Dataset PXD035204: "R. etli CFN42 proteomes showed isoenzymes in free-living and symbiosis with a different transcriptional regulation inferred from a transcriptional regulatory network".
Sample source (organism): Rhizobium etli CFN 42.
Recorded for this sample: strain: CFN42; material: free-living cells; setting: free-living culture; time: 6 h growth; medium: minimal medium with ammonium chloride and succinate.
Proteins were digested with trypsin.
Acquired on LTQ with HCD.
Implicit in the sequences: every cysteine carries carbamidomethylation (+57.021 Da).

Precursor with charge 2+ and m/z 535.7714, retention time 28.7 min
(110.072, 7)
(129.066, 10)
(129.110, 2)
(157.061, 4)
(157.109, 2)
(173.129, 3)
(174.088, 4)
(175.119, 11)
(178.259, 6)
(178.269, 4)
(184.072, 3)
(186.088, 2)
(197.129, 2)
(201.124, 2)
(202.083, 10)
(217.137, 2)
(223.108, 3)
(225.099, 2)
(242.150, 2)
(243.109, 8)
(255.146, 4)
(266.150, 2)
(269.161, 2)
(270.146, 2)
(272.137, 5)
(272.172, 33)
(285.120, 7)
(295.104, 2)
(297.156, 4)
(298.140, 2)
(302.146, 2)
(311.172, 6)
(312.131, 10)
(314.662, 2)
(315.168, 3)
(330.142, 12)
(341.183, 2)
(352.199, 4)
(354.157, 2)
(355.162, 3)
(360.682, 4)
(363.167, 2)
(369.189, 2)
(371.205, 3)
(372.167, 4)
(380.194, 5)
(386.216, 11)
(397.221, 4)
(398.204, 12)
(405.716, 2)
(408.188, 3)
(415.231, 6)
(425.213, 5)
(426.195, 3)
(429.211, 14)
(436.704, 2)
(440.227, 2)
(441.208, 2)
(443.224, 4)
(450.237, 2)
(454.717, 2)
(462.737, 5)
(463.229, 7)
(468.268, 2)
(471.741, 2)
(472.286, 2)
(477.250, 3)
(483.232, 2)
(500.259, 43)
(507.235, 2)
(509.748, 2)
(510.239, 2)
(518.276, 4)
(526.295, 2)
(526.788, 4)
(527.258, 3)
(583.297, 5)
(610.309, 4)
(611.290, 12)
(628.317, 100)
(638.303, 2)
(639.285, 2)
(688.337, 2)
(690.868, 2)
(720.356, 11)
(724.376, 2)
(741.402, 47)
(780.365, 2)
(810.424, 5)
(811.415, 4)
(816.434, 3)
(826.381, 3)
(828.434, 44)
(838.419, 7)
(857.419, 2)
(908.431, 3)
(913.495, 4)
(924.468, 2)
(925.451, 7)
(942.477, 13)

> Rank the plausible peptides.
GANSLQNNPR
Confidence in the match: near certain, 99%
Competing matches: n/a

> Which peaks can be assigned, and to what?
129.066 b2, 157.109 y1-H2O, 173.129 internal-SL-CO, 174.088 internal-NS-CO, 175.119 y1, 184.072 internal-NS-H2O, 186.088 internal-AN, 201.124 internal-SL, 202.083 internal-NS, 225.099 b3-H2O, 242.150 internal-LQ, 243.109 b3, 255.146 y2-NH3, 272.172 y2, 297.156 internal-NSL-H2O, 302.146 a4, 312.131 b4-H2O, 314.662 y5++, 315.168 internal-NSL, 330.142 b4, 369.189 y3-NH3, 371.205 y6++, 386.216 y3, 405.716 y7-H2O++, 415.231 a5, 425.213 b5-H2O, 426.195 b5-NH3, 443.224 b5, 462.737 y8-H2O++, 463.229 y8-NH3++, 471.741 y8++, 483.232 y4-NH3, 500.259 y4, 527.258 parent-NH3++, 611.290 y5-NH3, 628.317 y5, 724.376 y6-NH3, 741.402 y6, 810.424 y7-H2O, 811.415 y7-NH3, 828.434 y7, 924.468 y8-H2O, 925.451 y8-NH3, 942.477 y8

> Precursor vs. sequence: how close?
Error in ppm: +1.7 (calculated m/z 535.7705).

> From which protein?
Hypothetical conserved protein (RHE_CH02575, Q2K737), residues 193 to 202.